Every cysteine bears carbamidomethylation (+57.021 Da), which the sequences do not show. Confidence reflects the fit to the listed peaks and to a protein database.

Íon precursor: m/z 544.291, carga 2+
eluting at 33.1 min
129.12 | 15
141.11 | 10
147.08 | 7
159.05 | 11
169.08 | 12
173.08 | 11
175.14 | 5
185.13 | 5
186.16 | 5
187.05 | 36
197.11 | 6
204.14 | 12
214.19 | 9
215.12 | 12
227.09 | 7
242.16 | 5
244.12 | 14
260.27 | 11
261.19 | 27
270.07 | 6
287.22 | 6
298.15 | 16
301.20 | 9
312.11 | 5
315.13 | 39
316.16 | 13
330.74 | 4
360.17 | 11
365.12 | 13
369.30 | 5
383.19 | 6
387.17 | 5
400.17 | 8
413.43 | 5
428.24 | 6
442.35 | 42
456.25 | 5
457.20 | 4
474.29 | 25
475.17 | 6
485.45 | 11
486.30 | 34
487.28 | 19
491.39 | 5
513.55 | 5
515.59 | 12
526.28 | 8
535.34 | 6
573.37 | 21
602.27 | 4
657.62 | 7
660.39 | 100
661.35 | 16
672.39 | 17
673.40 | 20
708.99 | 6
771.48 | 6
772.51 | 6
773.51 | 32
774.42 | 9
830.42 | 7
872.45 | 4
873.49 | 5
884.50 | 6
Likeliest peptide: ADQISVNVGGK
Probability: 0.99
PTMs: none | Cleavages seen: 9 of 10 | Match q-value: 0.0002
Ion assignments: {"y7": 660.39, "y9-H2O^2+": 442.35, "b3": 315.13, "b2": 187.05, "y8": 773.51, "y3": 261.19, "y5": 474.29, "y6": 573.37, "y7 iso1": 661.35, "b3-NH3": 298.15, "y1-H2O": 129.12, "y3-NH3": 244.12, "y2": 204.14, "b2-H2O": 169.08, "y4": 360.17, "a2": 159.05, "y8 iso1": 774.42, "a4": 400.17, "y1": 147.08, "y5 iso1": 475.17, "b4": 428.24, "precursor-H2O^2+": 535.34, "y5-H2O": 456.25, "y2-H2O": 186.16, "y7^2+": 330.74}

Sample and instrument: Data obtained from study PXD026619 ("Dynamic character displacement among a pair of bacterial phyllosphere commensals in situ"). Species listed for the study: Rhizobium sp. Leaf68 and Sphingomonas sp. Leaf257. The peptides come from proteins digested with trypsin. The fragmentation method was HCD, and the measurements were made on Orbitrap Fusion. Fragment m/z values are accurate only to about 0.5.